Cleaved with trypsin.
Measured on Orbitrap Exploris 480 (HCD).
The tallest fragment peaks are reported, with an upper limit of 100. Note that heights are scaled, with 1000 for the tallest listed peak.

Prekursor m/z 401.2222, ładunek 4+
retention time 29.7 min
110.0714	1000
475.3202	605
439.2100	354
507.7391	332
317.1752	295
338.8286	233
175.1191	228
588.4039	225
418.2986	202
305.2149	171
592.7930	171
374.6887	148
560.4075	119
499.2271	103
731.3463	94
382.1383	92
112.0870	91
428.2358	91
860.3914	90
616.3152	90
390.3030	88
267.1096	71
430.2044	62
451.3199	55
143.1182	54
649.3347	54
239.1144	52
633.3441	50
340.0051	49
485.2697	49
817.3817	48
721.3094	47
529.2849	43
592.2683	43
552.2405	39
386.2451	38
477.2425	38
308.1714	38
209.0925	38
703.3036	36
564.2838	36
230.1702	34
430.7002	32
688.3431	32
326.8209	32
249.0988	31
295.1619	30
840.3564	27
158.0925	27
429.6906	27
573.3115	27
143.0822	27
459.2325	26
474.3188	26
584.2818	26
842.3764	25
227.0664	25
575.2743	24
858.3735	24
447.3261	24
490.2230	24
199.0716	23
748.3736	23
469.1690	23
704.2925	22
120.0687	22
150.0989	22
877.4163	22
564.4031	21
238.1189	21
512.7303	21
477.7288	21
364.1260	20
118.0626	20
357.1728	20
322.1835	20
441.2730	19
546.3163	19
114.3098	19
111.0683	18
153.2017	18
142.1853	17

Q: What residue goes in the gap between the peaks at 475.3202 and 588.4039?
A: The gap amounts to 113.0837; the matching residue is leucine or isoleucine (L/I) at residue mass 113.0841.

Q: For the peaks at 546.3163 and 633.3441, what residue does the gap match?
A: They sit 87.0278 apart, and that matches serine (S) (residue mass 87.0320).

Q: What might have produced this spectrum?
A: (tmtpro)-LGIHEDSTNRR [99%]

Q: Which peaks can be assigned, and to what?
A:
ion	m/z
imm(H)	110.0714
b2	475.3202
y7++	439.2100
y8++	507.7391
y5++	317.1752
y8+++	338.8286
y1	175.1191
b3	588.4039
b1	418.2986
cleaved tag	305.2149
y10++	592.7930
y6++	374.6887
a3	560.4075
y8-NH3++	499.2271
y6-NH3	731.3463
int HED	382.1383
imm(R-NH3)	112.0870
y3-NH3	428.2358
y7-NH3	860.3914
y5-NH3	616.3152
a1	390.3030
int HE	267.1096
y7-H2O++	430.2044
int HE-CO	239.1144
y5	633.3441
b6++	485.2697
y4-NH3	529.2849
y5-H2O++	308.1714
y9++	564.2838
y7-NH3++	430.7002
int HE-H2O	249.0988
y1-NH3	158.0925
int STNR	459.2325
y10-NH3++	584.2818
a2	447.3261
y6	748.3736
int HEDS	469.1690
y7	877.4163
int HED-H2O	364.1260
y4	546.3163

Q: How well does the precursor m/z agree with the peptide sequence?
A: The mass error is -0.6 ppm, as the calculated m/z is 401.2224.

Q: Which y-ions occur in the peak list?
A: y1, y4, y5, y6, y7, y8, y9 and y10.

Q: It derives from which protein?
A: Heat shock protein HSP 90-beta (HSP90AB1, P08238), residues 439 to 449.